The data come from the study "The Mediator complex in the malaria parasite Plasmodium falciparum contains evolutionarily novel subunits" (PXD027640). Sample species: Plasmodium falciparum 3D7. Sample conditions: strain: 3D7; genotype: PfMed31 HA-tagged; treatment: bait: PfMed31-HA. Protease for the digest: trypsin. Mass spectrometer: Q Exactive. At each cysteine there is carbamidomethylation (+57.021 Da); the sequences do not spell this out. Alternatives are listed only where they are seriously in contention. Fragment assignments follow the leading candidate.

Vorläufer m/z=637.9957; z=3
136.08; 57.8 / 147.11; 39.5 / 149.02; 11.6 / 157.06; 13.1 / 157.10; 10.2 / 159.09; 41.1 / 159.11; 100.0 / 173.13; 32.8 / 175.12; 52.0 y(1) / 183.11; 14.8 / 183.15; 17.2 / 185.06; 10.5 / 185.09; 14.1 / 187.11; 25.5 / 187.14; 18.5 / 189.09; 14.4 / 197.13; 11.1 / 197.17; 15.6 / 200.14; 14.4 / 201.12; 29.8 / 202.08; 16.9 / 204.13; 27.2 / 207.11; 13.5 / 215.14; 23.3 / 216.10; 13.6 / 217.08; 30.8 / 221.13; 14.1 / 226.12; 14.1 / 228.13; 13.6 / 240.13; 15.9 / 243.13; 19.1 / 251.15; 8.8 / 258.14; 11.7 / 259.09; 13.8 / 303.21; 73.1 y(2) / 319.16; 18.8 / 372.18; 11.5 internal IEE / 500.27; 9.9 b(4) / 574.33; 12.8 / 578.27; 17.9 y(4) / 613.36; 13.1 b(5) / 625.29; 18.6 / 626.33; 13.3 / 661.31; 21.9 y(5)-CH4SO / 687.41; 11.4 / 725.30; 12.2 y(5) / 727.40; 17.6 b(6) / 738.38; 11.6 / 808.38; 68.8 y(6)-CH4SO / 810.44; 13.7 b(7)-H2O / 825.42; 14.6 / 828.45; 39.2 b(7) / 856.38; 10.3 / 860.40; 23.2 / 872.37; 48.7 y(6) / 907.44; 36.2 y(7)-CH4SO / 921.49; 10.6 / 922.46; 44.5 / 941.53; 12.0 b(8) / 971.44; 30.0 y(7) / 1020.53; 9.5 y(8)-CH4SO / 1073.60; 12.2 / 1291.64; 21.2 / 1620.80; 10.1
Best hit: KIEEINTLVFM[Oxidation]CDKR - confident
Calculated mass: 1910.9594 Da
Bonds covered: 10 of 14
Species: Plasmodium falciparum